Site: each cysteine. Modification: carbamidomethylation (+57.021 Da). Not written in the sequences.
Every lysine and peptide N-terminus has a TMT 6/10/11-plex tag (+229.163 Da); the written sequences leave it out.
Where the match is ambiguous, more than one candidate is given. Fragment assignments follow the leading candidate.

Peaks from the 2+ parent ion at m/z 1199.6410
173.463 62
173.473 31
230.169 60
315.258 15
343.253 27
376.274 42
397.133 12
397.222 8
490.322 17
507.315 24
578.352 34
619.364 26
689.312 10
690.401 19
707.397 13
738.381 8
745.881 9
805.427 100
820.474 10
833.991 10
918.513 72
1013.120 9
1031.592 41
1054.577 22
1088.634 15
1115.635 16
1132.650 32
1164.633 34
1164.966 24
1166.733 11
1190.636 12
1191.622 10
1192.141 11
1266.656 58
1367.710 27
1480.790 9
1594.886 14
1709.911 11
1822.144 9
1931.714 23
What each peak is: y1 = 376.274, y2 = 507.315, y3 = 578.352, y4 = 707.397, y5 = 820.474, y7 = 1054.577, y9 = 1266.656, y10 = 1367.710, y11 = 1480.790, b1 = 343.253, b2 = 490.322, b3 = 619.364, b4 = 690.401, b5 = 805.427, b6 = 918.513, b7 = 1031.592, b8 = 1132.650, a1 = 315.258, prec-H2O++ = 1190.636, internal PDSFLE = 689.312, whole tag = 230.169
Top hit: LFEADLLTPDSFLEAMK, probability 90%
Mods: only the fixed ones
Formula: C105[13C]8H178N20[15N]2O32S
Precursor error: -9.7 ppm
Share of listed intensity explained: 67%
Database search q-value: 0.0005
Protein match: NAD-dependent epimerase/dehydratase domain-containing protein (CTHT_0049530, G0SBA6)
Protein positions: 70-86
Protein's organism: Chaetomium thermophilum
Order taken from the database: P9-D10, S11-F12

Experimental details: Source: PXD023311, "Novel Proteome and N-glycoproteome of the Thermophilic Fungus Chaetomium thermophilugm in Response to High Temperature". The sample was taken from Thermochaetoides thermophila. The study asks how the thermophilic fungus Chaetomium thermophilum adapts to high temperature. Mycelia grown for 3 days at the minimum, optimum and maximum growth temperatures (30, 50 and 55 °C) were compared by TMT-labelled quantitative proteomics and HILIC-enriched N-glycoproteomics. The sample: strain: CGMCC 3.17990; material: mycelium; medium: CCM medium; time: 3 days growth; temperature: 30, 50 and 55 °C mixed in one TMT set; fraction: 5. Proteins were subjected to digestion with trypsin. MS instrument: Q Exactive Plus | fragmentation: HCD.